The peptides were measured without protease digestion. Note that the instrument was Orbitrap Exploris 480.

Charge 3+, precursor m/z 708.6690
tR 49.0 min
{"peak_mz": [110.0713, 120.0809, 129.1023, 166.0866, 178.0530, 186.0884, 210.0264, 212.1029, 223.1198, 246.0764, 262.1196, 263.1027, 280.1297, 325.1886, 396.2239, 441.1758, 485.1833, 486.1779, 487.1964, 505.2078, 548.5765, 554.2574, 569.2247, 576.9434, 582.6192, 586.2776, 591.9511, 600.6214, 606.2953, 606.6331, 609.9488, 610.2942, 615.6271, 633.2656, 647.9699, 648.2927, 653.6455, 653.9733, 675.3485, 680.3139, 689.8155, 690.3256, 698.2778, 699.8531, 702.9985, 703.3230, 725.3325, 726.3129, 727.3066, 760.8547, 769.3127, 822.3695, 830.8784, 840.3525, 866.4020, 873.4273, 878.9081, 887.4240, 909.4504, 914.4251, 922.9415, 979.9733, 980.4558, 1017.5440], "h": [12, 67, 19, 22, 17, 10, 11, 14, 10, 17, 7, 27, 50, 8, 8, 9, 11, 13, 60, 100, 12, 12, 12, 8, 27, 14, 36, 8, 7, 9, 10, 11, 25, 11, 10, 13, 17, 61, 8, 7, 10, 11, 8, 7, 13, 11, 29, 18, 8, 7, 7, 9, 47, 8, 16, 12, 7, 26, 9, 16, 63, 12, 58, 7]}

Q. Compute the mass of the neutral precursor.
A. 2122.985 Da, from (m/z − 1.00728) × 3.

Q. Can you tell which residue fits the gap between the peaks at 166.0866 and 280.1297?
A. The residue mass of asparagine (N) is 114.0429, which matches the gap of 114.0431.

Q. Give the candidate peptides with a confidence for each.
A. DTSHQEAAC[Carbamidomethyl]HKIAPNLANF (prob. 99%)

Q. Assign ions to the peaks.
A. y1 166.0866; y2 280.1297; y6 675.3485; b4 441.1758; b5 569.2247; b6 698.2778; b7 769.3127; b8 840.3525; b11^2 633.2656; b12^2 689.8155; b13^2 725.3325; b15^2 830.8784; b16^2 887.4240; b17^2 922.9415; b18^2 979.9733; y2-H2O 262.1196; y2-NH3 263.1027; b15-NH3^2 822.3695; b16-NH3^2 878.9081; b17-NH3^2 914.4251; prec-NH3^3 702.9985; internal-PNL 325.1886; internal-IAPN 396.2239; Imm-H 110.0713; Imm-F 120.0809

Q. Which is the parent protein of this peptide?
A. Alpha-1-antiproteinase (SERPINA1, P34955, Bos taurus), residues 37 to 55.

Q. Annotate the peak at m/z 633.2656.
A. At m/z 633.2656 the ion is b11^2, which denotes the first 11 residues (DTSHQEAACHK), charge 2+.